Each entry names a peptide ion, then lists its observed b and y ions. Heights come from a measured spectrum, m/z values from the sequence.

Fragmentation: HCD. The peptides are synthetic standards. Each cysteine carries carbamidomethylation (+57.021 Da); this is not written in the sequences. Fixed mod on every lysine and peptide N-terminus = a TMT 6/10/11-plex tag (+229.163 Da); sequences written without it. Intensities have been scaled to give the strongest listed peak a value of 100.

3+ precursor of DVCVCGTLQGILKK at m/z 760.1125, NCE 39
- 345.197 (100) <b1>
- 376.276 (89) <y1>
- 604.296 (84) <b3>
- 703.365 (74) <b4>
- 444.266 (53) <b2>
- 846.618 (53) <y3>
- 1016.723 (47) <y5>
- 508.865 (42) <y5++>
- 733.534 (42) <y2>
- 788.486 (37) <y10++>
- 1021.464 (37) <b7>
- 572.895 (32) <y6++>
- 863.395 (26) <b5>
- 920.417 (26) <b6>
- 423.812 (21) <y3++>
- 629.437 (21) <y7++>
- 708.471 (21) <y9++>
- 918.036 (21) <y12++>
- 1144.782 (21) <y6>
- 480.355 (16) <y4++>
- 838.021 (16) <y11++>
- 952.031 (16) <b13++>
- 1134.548 (16) <b8>
- 367.270 (11) <y2++>
- 679.960 (11) <y8++>
- 959.702 (11) <y4>
- 967.570 (11) <y13++>
- 1257.866 (11) <y7>
- 1262.607 (11) <b9>
- 1319.629 (5) <b10>
- 1432.713 (5) <b11>

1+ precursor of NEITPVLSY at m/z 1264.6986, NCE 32
- 687.387 (100) <b4>
- 586.340 (69) <b3>
- 473.256 (62) <b2>
- 883.509 (37) <b6>
- 996.593 (22) <b7>
- 344.213 (10) <b1>
- 1083.625 (9) <b8>
- 578.318 (7) <y5>
- 784.440 (5) <b5>
- 679.366 (3) <y6>
- 382.197 (2) <y3>
- 269.113 (1) <y2>

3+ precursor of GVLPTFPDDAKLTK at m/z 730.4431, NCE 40
- 386.260 (100) <b2>
- 499.344 (88) <b3>
- 509.855 (59) <y5++>
- 287.192 (36) <b1>
- 567.368 (30) <y6++>
- 673.408 (30) <y8++>
- 845.993 (28) <y11++>
- 376.276 (21) <y1>
- 477.323 (21) <y2>
- 590.407 (21) <y3>
- 697.445 (19) <b5>
- 1345.809 (16) <y8>
- 844.513 (13) <b6>
- 746.942 (11) <y9++>
- 1171.620 (11) <b9>
- 800.461 (7) <b11++>
- 1056.593 (7) <b8>
- 474.336 (6) <y4++>
- 797.466 (5) <y10++>
- 902.535 (5) <y12++>
- 1133.729 (5) <y6>
- 947.665 (4) <y4>
- 1690.978 (4) <y11>
- 596.397 (3) <b4>
- 1248.756 (3) <y7>
- 624.882 (2) <y7++>
- 857.003 (2) <b12++>
- 1492.878 (2) <y9>
- 907.527 (1) <b13++>
- 1242.657 (1) <b10>
- 1593.925 (1) <y10>

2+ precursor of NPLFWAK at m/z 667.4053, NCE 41
- 344.213 (100) <b1>
- 447.313 (48) <y2>
- 376.276 (44) <y1>
- 633.392 (43) <y3>
- 554.350 (38) <b3>
- 780.461 (34) <y4>
- 701.418 (29) <b4>
- 990.597 (28) <y6>
- 441.266 (25) <b2>
- 887.498 (7) <b5>
- 893.545 (7) <y5>
- 958.535 (4) <b6>

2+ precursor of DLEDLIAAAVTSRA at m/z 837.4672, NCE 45
- 702.351 (100) <b4>
- 345.197 (71) <b1>
- 815.435 (69) <b5>
- 928.519 (21) <b6>
- 972.584 (17) <y10>
- 587.324 (16) <b3>
- 458.281 (13) <b2>
- 999.556 (12) <b7>
- 675.378 (9) <y7>
- 604.341 (8) <y6>
- 333.188 (7) <y3>
- 746.416 (7) <y8>
- 1070.593 (7) <b8>
- 859.500 (6) <y9>
- 246.156 (5) <y2>
- 434.236 (5) <y4>
- 533.304 (5) <y5>
- 1329.737 (5) <y13>
- 1087.611 (2) <y11>
- 1141.630 (2) <b9>
- 1216.653 (2) <y12>

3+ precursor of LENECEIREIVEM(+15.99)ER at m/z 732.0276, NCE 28
- 595.814 (100) <y9++>
- 175.119 (67) <y1>
- 872.443 (67) <b12++>
- 715.382 (33) <b4>

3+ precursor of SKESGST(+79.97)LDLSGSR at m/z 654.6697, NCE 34
- 519.289 (100) <y5>
- 747.400 (35) <y7>
- 402.255 (34) <b3++>
- 175.119 (29) <y1>
- 722.360 (23) <b9++>
- 517.798 (21) <b6++>
- 634.315 (20) <y6>
- 474.282 (15) <b5++>
- 406.204 (12) <y4>
- 445.771 (12) <b4++>
- 319.172 (7) <y3>
- 337.734 (7) <b2++>
- 317.202 (5) <b1>
- 894.445 (5) <b13++>
- 262.151 (3) <y2>

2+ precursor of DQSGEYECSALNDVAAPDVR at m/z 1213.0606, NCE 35
- 274.187 (100) <y2>
- 727.410 (38) <y7>
- 345.197 (26) <b1>
- 746.352 (24) <b5>
- 1038.458 (19) <b7>
- 175.119 (18) <y1>
- 486.267 (17) <y4>
- 1698.711 (16) <b13>
- 473.256 (12) <b2>
- 909.415 (12) <b6>
- 1356.557 (11) <b10>
- 1387.663 (10) <y13>
- 557.304 (9) <y5>
- 560.288 (9) <b3>
- 628.341 (8) <y6>
- 956.480 (8) <y9>
- 1198.488 (8) <b8>
- 1285.520 (8) <b9>
- 1469.642 (7) <b11>
- 1679.769 (7) <y15>
- 617.309 (6) <b4>
- 1140.601 (6) <y11>
- 1227.633 (6) <y12>
- 1516.706 (6) <y14>
- 1069.564 (5) <y10>
- 1868.817 (5) <b15>
- 1939.854 (5) <b16>
- 842.437 (4) <y8>
- 1583.685 (4) <b12>
- 1952.865 (4) <y18>
- 1865.833 (3) <y17>

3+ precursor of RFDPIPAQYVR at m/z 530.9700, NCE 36
- 324.687 (100) <b3++>
- 943.536 (21) <y8>
- 733.399 (15) <y6>
- 175.119 (11) <y1>
- 274.187 (10) <y2>
- 373.213 (5) <b4++>
- 659.361 (5) <b9++>
- 429.755 (4) <b5++>
- 367.203 (3) <y6++>
- 577.830 (3) <b8++>
- 648.367 (3) <b3>
- 193.639 (2) <b1++>
- 565.309 (2) <y4>
- 636.346 (2) <y5>
- 437.251 (1) <y3>
- 708.896 (1) <b10++>

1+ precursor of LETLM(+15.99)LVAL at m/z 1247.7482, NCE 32
- 686.429 (100) <b4>
- 833.464 (89) <b5>
- 946.548 (81) <b6>
- 573.345 (73) <b3>
- 1045.616 (71) <b7>
- 472.297 (56) <b2>
- 1116.654 (31) <b8>
- 343.254 (27) <b1>

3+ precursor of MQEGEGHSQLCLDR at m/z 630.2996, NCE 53
- 175.119 (100) <y1>
- 361.211 (90) <b1>
- 489.269 (66) <b2>
- 618.312 (38) <b3>
- 675.333 (36) <b4>
- 804.376 (29) <b5>
- 861.397 (20) <b6>
- 676.345 (16) <y5>
- 563.261 (10) <y4>
- 290.146 (9) <y2>
- 403.230 (8) <y3>
- 891.435 (7) <y7>
- 499.732 (3) <b7++>
- 543.248 (3) <b8++>

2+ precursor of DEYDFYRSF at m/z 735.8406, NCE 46
- 752.330 (100) <b4>
- 474.240 (31) <b2>
- 345.197 (26) <b1>
- 719.351 (19) <y5>
- 572.283 (18) <y4>
- 637.303 (16) <b3>
- 899.398 (11) <b5>
- 166.086 (10) <y1>
- 253.118 (4) <y2>
- 1126.484 (4) <y8>
- 409.219 (3) <y3>
- 997.441 (3) <y7>
- 834.378 (2) <y6>
- 1062.462 (2) <b6>

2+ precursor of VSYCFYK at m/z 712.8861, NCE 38
- 329.239 (100) <b1>
- 376.276 (81) <y1>
- 416.271 (61) <b2>
- 539.339 (50) <y2>
- 739.365 (34) <b4>
- 1096.533 (33) <y6>
- 686.407 (27) <y3>
- 846.438 (25) <y4>
- 579.334 (22) <b3>
- 886.433 (19) <b5>
- 1009.501 (12) <y5>
- 1049.496 (8) <b6>